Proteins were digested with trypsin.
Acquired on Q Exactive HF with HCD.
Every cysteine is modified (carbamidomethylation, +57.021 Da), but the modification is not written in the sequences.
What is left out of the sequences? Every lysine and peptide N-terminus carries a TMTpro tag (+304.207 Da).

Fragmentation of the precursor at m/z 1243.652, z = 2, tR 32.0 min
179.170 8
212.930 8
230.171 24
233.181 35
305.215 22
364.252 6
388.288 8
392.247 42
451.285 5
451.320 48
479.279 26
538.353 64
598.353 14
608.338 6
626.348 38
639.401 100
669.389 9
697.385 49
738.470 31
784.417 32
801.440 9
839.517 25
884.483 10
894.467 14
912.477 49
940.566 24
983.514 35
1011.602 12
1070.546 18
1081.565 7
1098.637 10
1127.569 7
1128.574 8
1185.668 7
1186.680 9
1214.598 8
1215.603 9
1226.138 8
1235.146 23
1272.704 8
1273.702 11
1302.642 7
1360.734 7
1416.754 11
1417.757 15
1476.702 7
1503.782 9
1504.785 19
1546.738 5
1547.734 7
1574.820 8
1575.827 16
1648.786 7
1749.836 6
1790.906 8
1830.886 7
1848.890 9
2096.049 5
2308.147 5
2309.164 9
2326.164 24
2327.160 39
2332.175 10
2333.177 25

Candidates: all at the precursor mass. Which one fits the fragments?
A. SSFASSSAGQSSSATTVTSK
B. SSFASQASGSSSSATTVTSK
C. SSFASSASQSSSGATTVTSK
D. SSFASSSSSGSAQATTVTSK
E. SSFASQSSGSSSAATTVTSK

SSFASQASGSSSSATTVTSK, candidate B. b and y ions with a match: 17 for A, 24 for B, 13 for C, 13 for D and 15 for E.

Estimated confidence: confident
Fragment ions: tag ion = 305.22, a1 = 364.25, b1 = 392.25, a2 = 451.29, y1 = 451.32, b2 = 479.28, y2 = 538.35, a3 = 598.35, b3-H2O = 608.34, b3 = 626.35, y3 = 639.40, a4 = 669.39, b4 = 697.39, y4 = 738.47, b5 = 784.42, y5 = 839.52, a6 = 884.48, b6-H2O = 894.47, b6 = 912.48, y6 = 940.57, b7 = 983.51, y7 = 1011.60, b8 = 1070.55, y8 = 1098.64, b9 = 1127.57, b9 isotope = 1128.57, y9 = 1185.67, y9 isotope = 1186.68, b10 = 1214.60, b10 isotope = 1215.60, parent-NH3 2+ = 1235.15, y10 = 1272.70, y10 isotope = 1273.70, y12 = 1416.75, y12 isotope = 1417.76, y13 = 1503.78, b14 = 1546.74, b14 isotope = 1547.73, y14 = 1574.82, b17-NH3 = 1830.89